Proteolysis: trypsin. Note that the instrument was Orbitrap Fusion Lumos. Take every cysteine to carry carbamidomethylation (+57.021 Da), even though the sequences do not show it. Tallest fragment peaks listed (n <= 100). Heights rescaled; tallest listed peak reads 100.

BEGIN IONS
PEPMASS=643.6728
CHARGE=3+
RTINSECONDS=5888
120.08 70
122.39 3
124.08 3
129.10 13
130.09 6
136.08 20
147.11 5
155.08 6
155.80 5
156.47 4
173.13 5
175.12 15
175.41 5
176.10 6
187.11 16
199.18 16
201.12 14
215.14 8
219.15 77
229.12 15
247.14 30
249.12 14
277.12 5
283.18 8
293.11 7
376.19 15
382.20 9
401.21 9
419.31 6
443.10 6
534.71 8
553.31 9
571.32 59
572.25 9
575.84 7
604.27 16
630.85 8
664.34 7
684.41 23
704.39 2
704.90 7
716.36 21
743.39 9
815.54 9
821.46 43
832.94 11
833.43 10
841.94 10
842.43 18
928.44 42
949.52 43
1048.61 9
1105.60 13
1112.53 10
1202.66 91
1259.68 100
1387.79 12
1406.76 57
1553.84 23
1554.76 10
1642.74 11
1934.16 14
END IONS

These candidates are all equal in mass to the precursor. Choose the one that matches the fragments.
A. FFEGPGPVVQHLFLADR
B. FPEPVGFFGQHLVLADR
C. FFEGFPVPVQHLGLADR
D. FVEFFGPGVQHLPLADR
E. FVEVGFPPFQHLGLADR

Best fit: D

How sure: 99%
Ions assigned: [(120.08, "Imm-F"), (155.08, "internal GP"), (175.12, "y(1)"), (201.12, "internal VE-CO"), (219.15, "a(2)"), (229.12, "internal VE"), (247.14, "b(2)"), (249.12, "internal EF-CO"), (277.12, "internal EF"), (376.19, "b(3)"), (553.31, "y(10)++"), (571.32, "y(5)"), (684.41, "y(6)"), (821.46, "y(7)"), (832.94, "y(15)-H2O++"), (833.43, "y(15)-NH3++"), (841.94, "y(15)++"), (949.52, "y(8)"), (1048.61, "y(9)"), (1105.60, "y(10)"), (1202.66, "y(11)"), (1259.68, "y(12)"), (1406.76, "y(13)"), (1553.84, "y(14)")]